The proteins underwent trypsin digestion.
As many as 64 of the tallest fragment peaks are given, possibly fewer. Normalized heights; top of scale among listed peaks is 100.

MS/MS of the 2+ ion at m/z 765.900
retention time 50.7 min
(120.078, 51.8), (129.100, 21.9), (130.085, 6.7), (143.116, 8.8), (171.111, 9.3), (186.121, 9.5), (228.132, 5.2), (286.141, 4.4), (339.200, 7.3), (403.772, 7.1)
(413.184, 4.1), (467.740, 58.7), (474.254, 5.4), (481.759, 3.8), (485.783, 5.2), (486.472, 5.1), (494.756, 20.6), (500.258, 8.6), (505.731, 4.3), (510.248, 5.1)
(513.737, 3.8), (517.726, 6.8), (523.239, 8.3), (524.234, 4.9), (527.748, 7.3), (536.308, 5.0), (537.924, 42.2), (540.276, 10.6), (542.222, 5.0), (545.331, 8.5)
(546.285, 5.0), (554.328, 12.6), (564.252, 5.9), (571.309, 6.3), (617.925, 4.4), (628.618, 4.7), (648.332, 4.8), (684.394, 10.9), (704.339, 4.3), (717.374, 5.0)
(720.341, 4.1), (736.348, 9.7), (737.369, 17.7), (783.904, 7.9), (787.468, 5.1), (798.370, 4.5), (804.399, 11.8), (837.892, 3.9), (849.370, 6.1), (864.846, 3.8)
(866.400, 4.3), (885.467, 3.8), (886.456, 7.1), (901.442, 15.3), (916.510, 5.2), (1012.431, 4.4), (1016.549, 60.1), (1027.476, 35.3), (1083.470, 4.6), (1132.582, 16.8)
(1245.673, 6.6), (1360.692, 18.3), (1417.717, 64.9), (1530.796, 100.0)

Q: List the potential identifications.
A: LGDLSEEKIEEIR
Confidence: very strong

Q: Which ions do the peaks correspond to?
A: 143.116 (a2), 171.111 (b2), 286.141 (b3), 546.285 (y4), 787.468 (y6), 916.510 (y7), 1132.582 (y9), 1245.673 (y10), 1360.692 (y11), 1417.717 (y12), 1530.796 (parent)

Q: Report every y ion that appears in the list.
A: y4, y6, y7, y9, y10, y11 and y12.

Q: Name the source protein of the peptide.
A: Small ribosomal subunit protein uS13 (rps13, A0A1N5VTS0), residues 57 to 69.